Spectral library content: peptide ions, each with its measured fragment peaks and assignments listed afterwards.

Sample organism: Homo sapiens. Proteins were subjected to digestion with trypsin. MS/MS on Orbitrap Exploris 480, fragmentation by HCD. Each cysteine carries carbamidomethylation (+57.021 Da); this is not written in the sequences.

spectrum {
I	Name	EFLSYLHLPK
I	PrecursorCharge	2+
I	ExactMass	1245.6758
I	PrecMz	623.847
Product m/z|RA|Annotation
130.086|0.06|y1-17
133.086|0.05|
136.076|0.14|Imm-Y
147.113|0.19|y1
159.092|0.05|
173.129|0.08|int LS-28
175.119|0.06|
183.113|0.06|int LS-18
185.092|0.05|
197.129|0.05|
201.124|0.10|int LS
215.140|0.10|
225.124|0.05|
226.156|0.08|y2-18
226.346|0.19|
226.378|0.34|
231.114|0.30|
233.165|0.09|
244.166|0.58|y2
249.124|1.00|a2
251.121|0.05|
251.151|0.18|int LH
259.108|0.18|b2-18
261.158|0.07|
277.119|0.54|b2
320.124|0.06|
357.251|0.17|y3
364.236|0.10|int LHL
372.189|0.13|b3-18
390.204|0.05|b3
414.215|0.08|int YLH
421.188|0.07|
429.249|0.11|y7^2+
441.217|0.10|
459.225|0.08|b4-18
485.793|0.12|y8^2+
494.311|0.18|y4
501.246|0.17|int SYLH
527.298|0.11|int YLHL
552.228|0.06|
586.336|0.15|
604.273|0.07|
607.395|0.21|y5
614.331|0.49|
614.840|0.21|prec-18^2+
665.312|0.11|
699.428|0.06|
727.414|0.27|
770.459|0.26|y6
778.396|0.14|
829.505|0.06|
857.490|0.77|y7
872.439|0.12|b7-18
873.421|0.05|
877.459|0.06|
890.435|0.07|b7
933.510|0.05|
969.455|0.06|
970.574|0.45|y8
985.518|0.08|b8-18
1003.526|0.07|b8
1006.506|0.06|
1061.576|0.06|
1148.606|0.06|
}
Assignment confidence: 0.99

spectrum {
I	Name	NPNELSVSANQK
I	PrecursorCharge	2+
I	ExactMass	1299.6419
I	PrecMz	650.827
Product m/z|RA|Annotation
136.076|0.24|
141.102|0.08|
147.113|0.24|y1
175.119|0.28|
184.108|0.19|a2
195.075|0.16|b2-17
212.104|0.48|b2
216.099|0.10|int NE-28
223.108|0.21|
226.119|0.09|
226.346|0.30|
226.378|0.59|
228.135|0.14|
232.141|0.10|
234.145|0.09|
244.094|0.16|int NE
249.160|0.09|
251.102|0.11|
258.144|0.11|y2-17
272.172|0.33|
275.172|0.08|y2
291.108|0.13|
292.092|0.24|
308.136|0.10|b3-18
309.120|0.24|b3-17
341.146|0.23|int PNE
381.696|0.11|
389.214|0.21|y3
416.226|0.09|
421.137|0.12|
438.163|0.24|b4-17
454.228|0.10|int PNEL
455.188|0.23|b4
460.256|0.14|y4
483.218|0.08|
530.261|0.09|y5-17
547.284|0.64|y5
551.251|0.11|b5-17
568.271|0.09|b5
571.320|0.31|
587.287|0.08|
593.808|0.25|y11^2+
633.308|0.18|
633.804|0.21|
634.304|0.26|
641.814|0.10|
642.314|0.33|prec-17^2+
645.318|0.08|
646.353|0.32|y6
657.314|0.09|
716.362|0.10|y7-17
733.385|1.00|y7
736.359|0.12|b7-18
746.349|0.08|
846.469|0.58|y8
851.431|0.09|
862.439|0.15|
909.414|0.10|
927.462|0.20|
957.499|0.13|y9-18
975.512|0.40|y9
1027.440|0.09|
1089.550|0.31|y10
1176.565|0.08|
}
Assignment confidence: 0.99

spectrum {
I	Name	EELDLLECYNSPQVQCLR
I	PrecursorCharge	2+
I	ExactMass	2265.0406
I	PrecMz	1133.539
Product m/z|RA|Annotation
175.119|0.10|y1
226.343|0.04|
226.375|0.16|
228.135|0.03|int QV
229.119|0.07|int LD
243.135|0.04|int EL
259.093|0.09|b2
288.205|0.03|y2
303.179|0.04|
314.149|0.03|
342.204|0.05|int LDL
348.190|0.05|
354.167|0.04|b3-18
358.161|0.04|int ELD
372.179|0.05|b3
448.235|0.10|y3
463.216|0.06|
469.193|0.13|b4-18
471.247|0.06|int ELDL
487.205|0.12|b4
554.284|0.04|
555.272|0.03|
572.295|0.05|a5
576.294|0.17|y4
582.278|0.09|b5-18
600.288|0.14|b5
610.284|0.05|
675.365|0.06|y5
695.366|0.04|b6-18
713.375|0.07|b6
802.411|0.04|
803.397|0.06|
820.422|0.22|
842.414|0.05|b7
890.402|0.03|
900.474|0.38|y7
927.466|0.05|
941.483|0.18|
967.490|0.07|
986.498|0.03|
987.505|0.24|y8
999.484|0.07|
1018.497|0.06|
1019.487|0.07|
1036.511|1.00|
1054.525|0.05|
1072.513|0.04|
1084.519|0.04|y9-17
1101.548|0.22|y9
1115.564|0.04|
1116.506|0.08|
1124.555|0.04|
1186.567|0.07|
1264.613|0.18|y10
1299.651|0.03|
1407.624|0.04|y11-17
1424.646|0.30|y11
1535.692|0.03|
1536.669|0.06|y12-17
1553.687|0.38|y12
1649.780|0.03|
1666.780|0.17|y13
1779.857|0.03|y14
1780.834|0.03|
}
Assignment confidence: 0.90

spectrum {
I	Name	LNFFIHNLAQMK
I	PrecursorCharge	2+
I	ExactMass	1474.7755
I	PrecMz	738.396
Product m/z|RA|Annotation
175.119|0.10|
183.115|0.07|
183.150|0.29|
185.093|0.05|
200.140|0.06|a2
211.108|0.07|b2-17
211.145|0.18|
218.150|0.05|
226.348|0.17|
226.380|0.18|
228.135|0.44|b2
267.150|0.04|
278.154|0.15|y2
279.134|0.26|
295.143|0.09|
313.150|0.04|
320.124|0.05|
375.204|0.24|b3
389.187|0.06|y3-17
406.212|0.05|y3
409.186|0.05|int NFF
421.223|0.05|y7^2+
422.240|0.05|
423.236|0.14|
434.227|0.06|
477.250|0.14|y4
494.280|0.04|a4
522.273|0.07|b4
551.301|0.06|y9^2+
564.290|0.05|
590.332|0.07|y5
622.830|0.09|
623.326|0.10|
624.834|0.14|y10^2+
633.371|0.11|
681.313|0.09|
681.893|1.00|
687.345|0.08|y6-17
695.333|0.05|
704.378|0.18|y6
720.372|0.18|
721.357|0.05|
729.887|0.06|prec-17^2+
731.406|0.26|
772.418|0.06|b6
824.425|0.05|
841.437|0.47|y7
844.492|0.04|
845.479|0.05|
886.458|0.06|b7
932.509|0.10|
954.522|0.24|y8
999.530|0.08|
1054.625|0.09|
1060.565|0.04|
1070.578|0.11|b9
1101.590|0.19|y9
1111.644|0.06|
1147.592|0.06|
1168.672|0.08|
1198.637|0.09|b10
1248.652|0.15|y10
1264.576|0.06|
1265.726|0.76|
}
Assignment confidence: 0.99

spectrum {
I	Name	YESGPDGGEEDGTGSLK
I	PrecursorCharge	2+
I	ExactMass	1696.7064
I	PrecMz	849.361
Product m/z|RA|Annotation
175.119|0.07|
202.087|0.06|
213.087|0.24|int PD
226.324|0.06|
226.371|0.42|
260.198|0.10|y2
265.119|0.79|a2
270.109|0.16|int GPD
293.114|0.71|b2
317.221|0.06|
327.132|0.06|int GPDG
339.129|0.06|
347.231|0.07|y3
357.140|0.20|int SGPD
362.137|0.05|b3-18
369.152|0.05|
371.196|0.06|
380.145|0.16|b3
396.151|0.04|
404.251|0.16|y4
419.155|0.07|b4-18
437.166|0.06|b4
456.177|0.06|int PDGGE
480.281|0.05|
505.298|0.07|y5
534.258|0.08|
562.322|0.35|y6
582.216|0.05|
609.328|0.05|
622.278|0.17|y13-18^2+
631.282|0.99|y13^2+
649.250|0.06|b6
650.787|0.11|y14-18^2+
658.348|0.06|
659.793|0.47|y14^2+
677.348|0.25|y7
685.301|0.04|
694.303|0.17|y15-18^2+
703.308|0.54|y15^2+
767.834|0.06|y16^2+
788.389|0.05|
790.862|0.07|
791.367|0.09|
799.864|0.06|
800.386|0.06|
806.389|0.34|y8
808.853|0.05|
817.365|0.61|
831.343|0.15|
840.358|0.22|prec-18^2+
935.433|0.29|y9
974.412|0.05|
992.456|0.47|y10
1031.472|0.07|y11-18
1049.476|1.00|y11
1164.505|0.34|y12
1243.540|0.07|y13-18
1261.558|0.68|y13
1300.577|0.04|y14-18
1318.578|0.50|y14
1387.593|0.11|y15-18
1405.612|0.81|y15
1516.653|0.05|y16-18
1534.657|0.05|y16
}
Assignment confidence: 0.99